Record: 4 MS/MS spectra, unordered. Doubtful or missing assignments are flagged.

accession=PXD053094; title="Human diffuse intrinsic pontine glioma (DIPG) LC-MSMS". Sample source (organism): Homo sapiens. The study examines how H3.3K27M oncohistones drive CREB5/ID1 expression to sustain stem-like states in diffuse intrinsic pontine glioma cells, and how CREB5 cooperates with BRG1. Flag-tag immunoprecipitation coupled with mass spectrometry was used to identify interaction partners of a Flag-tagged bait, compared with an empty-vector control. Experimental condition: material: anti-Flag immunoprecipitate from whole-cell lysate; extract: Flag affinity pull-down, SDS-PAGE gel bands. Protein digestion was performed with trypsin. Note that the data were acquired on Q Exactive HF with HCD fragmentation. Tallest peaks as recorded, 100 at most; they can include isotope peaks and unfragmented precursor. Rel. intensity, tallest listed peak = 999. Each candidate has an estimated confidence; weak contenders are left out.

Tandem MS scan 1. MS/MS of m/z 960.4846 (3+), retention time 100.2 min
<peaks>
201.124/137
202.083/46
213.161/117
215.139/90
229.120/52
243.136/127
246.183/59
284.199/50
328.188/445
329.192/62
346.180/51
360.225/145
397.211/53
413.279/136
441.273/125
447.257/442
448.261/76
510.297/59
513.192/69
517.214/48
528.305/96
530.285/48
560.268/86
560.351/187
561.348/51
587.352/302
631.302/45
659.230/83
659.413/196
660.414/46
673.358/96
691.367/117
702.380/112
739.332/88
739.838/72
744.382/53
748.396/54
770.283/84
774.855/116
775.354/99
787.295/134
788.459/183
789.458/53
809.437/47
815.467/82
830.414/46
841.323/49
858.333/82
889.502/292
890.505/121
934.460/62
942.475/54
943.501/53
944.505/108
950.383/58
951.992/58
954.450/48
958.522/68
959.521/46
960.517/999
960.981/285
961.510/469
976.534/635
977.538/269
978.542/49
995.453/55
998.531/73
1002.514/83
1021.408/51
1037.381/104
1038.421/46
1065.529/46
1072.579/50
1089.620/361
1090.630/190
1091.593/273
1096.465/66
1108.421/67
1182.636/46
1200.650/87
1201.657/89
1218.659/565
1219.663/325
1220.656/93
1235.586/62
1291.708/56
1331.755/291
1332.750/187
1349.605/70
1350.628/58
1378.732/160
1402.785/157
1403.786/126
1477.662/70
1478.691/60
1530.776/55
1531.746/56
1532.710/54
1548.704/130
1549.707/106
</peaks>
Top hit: LVDISYGGEN[Ammonia-loss]GFNQAIELSTEVLSNVK [30%] or LVDISYGGENGFN[Ammonia-loss]QAIELSTEVLSNVK [30%] or LVDISYGGENGFNQ[Ammonia-loss]AIELSTEVLSNVK [10%]
Localization is not certain.
Measured neutral mass: 2878.432 Da
Peaks accounted for under the best match:
- 201.12: int IS
- 202.08: int SN
- 213.16: b2
- 215.14: int IE-CO
- 229.12: int DI
- 243.14: int IE
- 246.18: y2
- 328.19: b3
- 329.19: b3 13C
- 360.23: y3
- 413.28: a4
- 441.27: b4
- 447.26: y4
- 448.26: y4 13C
- 510.30: b5-H2O
- 528.31: b5
- 560.35: y5
- 659.41: y6
- 660.41: y6 13C
- 673.36: b6-H2O
- 691.37: b6
- 748.40: b7
- 788.46: y7
- 789.46: y7 13C
- 889.50: y8
- 890.51: y8 13C
- 934.46: b9
- 958.52: y9-H2O
- 959.52: y9-H2O 13C
- 976.53: y9
- 977.54: y9 13C
- 978.54: y9 13C2
- 1072.58: y10-NH3
- 1089.62: y10
- 1090.63: y10 13C
- 1200.65: y11-H2O
- 1201.66: y11-H2O 13C
- 1218.66: y11
- 1219.66: y11 13C
- 1220.66: y11 13C2
- 1331.76: y12
- 1332.75: y12 13C
- 1349.61: b13
- 1402.79: y13
- 1403.79: y13 13C
- 1477.66: b14
- 1548.70: b15
- 1549.71: b15 13C

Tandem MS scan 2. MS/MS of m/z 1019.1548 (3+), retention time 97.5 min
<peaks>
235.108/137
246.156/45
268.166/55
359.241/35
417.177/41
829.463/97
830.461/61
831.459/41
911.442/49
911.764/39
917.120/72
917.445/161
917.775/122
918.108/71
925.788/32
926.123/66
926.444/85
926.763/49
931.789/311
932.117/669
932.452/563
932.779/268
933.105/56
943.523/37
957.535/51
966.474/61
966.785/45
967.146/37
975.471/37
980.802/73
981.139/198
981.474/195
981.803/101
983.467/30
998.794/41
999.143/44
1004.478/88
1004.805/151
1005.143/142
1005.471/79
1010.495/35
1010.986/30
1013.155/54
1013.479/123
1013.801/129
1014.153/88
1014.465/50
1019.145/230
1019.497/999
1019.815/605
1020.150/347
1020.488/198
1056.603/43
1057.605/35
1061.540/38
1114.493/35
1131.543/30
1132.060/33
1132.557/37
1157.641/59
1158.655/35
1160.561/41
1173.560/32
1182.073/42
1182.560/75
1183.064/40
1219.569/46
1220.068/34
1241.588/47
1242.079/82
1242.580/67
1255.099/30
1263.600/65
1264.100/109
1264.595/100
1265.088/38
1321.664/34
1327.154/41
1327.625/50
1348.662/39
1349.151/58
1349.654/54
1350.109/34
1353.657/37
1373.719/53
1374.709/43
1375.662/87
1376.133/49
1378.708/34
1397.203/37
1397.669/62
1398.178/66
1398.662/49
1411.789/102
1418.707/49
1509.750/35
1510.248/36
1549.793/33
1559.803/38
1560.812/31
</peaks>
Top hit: unknown
Measured neutral mass: 3054.443 Da

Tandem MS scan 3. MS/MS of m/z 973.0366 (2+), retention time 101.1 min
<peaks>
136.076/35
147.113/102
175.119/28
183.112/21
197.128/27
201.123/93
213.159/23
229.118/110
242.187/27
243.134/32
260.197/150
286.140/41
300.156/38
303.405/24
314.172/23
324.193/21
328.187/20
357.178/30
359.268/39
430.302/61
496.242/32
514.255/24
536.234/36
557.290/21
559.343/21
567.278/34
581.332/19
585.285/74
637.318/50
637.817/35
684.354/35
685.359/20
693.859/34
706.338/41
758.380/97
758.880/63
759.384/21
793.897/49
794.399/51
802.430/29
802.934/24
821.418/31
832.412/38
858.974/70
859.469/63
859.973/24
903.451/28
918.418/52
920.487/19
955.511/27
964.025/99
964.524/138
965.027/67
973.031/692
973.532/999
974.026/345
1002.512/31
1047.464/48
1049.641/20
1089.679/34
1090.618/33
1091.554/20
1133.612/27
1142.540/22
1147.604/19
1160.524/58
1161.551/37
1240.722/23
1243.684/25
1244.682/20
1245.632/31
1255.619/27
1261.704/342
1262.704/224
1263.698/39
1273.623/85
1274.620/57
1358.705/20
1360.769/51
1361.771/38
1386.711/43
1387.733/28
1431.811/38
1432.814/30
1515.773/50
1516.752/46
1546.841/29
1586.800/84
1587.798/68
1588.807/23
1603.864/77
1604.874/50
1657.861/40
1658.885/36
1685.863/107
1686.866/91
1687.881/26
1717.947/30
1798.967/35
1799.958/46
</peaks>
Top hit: EVLGDAVPDEILIEAVLK with a sodium ion in place of a proton (+21.982 Da); the site is not settled [90%]
Source protein: HBS1-like protein (HBS1L, Q9Y450)
Measured neutral mass: 1944.059 Da
Peaks accounted for:
- 147.11: y1
- 197.13: int VP
- 201.12: a2
- 213.16: int VL
- 229.12: b2
- 242.19: y2-H2O
- 243.13: int EI
- 260.20: y2
- 286.14: int LGD
- 300.16: int EAV
- 314.17: int IEA
- 324.19: b3-H2O
- 357.18: int LGDA
- 359.27: y3
- 430.30: y4
- 496.24: b5-H2O
- 514.26: b5
- 557.29: a6
- 559.34: y5
- 567.28: b6-H2O
- 585.29: b6
- 684.35: b7
- 685.36: b7 13C
- 802.43: y15^2
- 802.93: y15^2 13C
- 858.97: y16^2
- 859.47: y16^2 13C
- 859.97: y16^2 13C2
- 918.42: b9
- 964.03: parent-H2O^2
- 964.52: parent-NH3^2
- 965.03: parent-NH3^2 13C
- 973.03: parent^2
- 973.53: parent^2 13C
- 974.03: parent^2 13C2
- 1047.46: b10
- 1142.54: b11-H2O
- 1243.68: y11-H2O
- 1244.68: y11-H2O 13C
- 1245.63: a12
- 1255.62: b12-H2O
- 1261.70: y11
- 1262.70: y11 13C
- 1263.70: y11 13C2
- 1273.62: b12
- 1274.62: b12 13C
- 1360.77: y12
- 1361.77: y12 13C
- 1386.71: b13
- 1431.81: y13
- 1432.81: y13 13C
- 1515.77: b14
- 1546.84: y14
- 1586.80: b15
- 1587.80: b15 13C
- 1588.81: b15 13C2
- 1603.86: y15
- 1604.87: y15 13C
- 1657.86: a16
- 1685.86: b16
- 1686.87: b16 13C
- 1687.88: b16 13C2
- 1798.97: b17
- 1799.96: b17 13C

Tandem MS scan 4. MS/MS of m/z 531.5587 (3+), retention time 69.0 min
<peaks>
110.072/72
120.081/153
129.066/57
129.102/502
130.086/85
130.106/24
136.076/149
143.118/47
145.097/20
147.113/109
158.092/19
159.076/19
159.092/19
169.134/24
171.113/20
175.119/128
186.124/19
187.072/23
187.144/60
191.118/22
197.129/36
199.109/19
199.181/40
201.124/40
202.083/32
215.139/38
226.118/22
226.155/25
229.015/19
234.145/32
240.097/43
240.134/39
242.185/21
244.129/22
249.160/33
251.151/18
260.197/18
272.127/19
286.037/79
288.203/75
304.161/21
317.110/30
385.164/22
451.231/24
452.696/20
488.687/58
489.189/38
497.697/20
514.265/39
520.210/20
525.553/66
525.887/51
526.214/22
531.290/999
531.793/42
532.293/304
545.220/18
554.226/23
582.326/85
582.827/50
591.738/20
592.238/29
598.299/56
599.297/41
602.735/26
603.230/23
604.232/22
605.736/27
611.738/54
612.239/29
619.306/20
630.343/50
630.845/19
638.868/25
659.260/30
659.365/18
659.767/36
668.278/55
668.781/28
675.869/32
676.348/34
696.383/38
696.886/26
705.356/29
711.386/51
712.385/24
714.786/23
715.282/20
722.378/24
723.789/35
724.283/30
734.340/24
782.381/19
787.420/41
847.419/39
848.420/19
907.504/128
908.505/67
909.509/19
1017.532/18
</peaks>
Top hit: EQLDNQLDAYMSK + a calcium ion in place of two protons (+37.947 Da) (site open) [40%]
Measured neutral mass: 1591.654 Da
Peaks accounted for:
- 129.10: y1-H2O
- 130.09: y1-NH3
- 130.11: y1-H2O 13C
- 136.08: Imm-Y
- 147.11: y1
- 234.15: y2
- 240.10: b2-H2O
- 488.69: y8-NH3^2
- 489.19: y8-NH3^2 13C
- 525.55: parent-H2O^3
- 525.89: parent-H2O^3 13C
- 545.22: y9-H2O^2
- 554.23: y9^2
- 602.74: y10-H2O^2
- 611.74: y10^2
- 612.24: y10^2 13C
- 659.77: y11-NH3^2
- 668.28: y11^2
- 668.78: y11^2 13C
- 723.79: y12-NH3^2